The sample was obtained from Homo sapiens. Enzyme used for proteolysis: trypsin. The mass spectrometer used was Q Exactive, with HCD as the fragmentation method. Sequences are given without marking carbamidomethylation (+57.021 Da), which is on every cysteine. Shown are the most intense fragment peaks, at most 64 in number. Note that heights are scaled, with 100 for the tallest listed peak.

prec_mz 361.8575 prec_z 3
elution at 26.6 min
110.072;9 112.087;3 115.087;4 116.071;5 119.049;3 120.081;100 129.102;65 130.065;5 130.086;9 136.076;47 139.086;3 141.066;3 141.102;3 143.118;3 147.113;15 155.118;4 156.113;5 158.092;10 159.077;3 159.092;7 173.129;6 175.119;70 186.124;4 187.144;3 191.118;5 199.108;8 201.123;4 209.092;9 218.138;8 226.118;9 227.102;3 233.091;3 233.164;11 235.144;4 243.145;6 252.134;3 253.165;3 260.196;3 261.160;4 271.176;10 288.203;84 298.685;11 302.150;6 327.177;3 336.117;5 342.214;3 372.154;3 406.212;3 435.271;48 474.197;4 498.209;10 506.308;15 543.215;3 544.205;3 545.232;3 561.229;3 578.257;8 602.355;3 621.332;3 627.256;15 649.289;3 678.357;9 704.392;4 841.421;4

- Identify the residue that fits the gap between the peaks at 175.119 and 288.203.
  Gap: 113.084 | Match: leucine or isoleucine (L/I) | Residue mass: 113.084

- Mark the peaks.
  immonium R-NH3 = 112.087; immonium F = 120.081; immonium Y = 136.076; y1-NH3 = 158.092; y1 = 175.119; y3^2 = 218.138; b2-NH3 = 226.118; int FI-CO = 233.164; b2 = 243.145; int FI = 261.160; y2-NH3 = 271.176; y2 = 288.203; int YGD = 336.117; b3 = 406.212; y3 = 435.271; y4 = 506.308; b5-NH3 = 561.229; b5 = 578.257; y5 = 621.332; b6 = 649.289; y6 = 678.357; y7 = 841.421

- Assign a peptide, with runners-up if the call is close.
  NKYGDAFIR
Posterior probability: 98%

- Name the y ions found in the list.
  y1, y2, y3, y4, y5, y6 and y7.

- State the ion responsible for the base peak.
  What appears at m/z 120.081 is immonium F, namely the immonium ion of phenylalanine.

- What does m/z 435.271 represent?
  m/z 435.271 is labelled y3, which refers to the last 3 residues (FIR), charge 1+.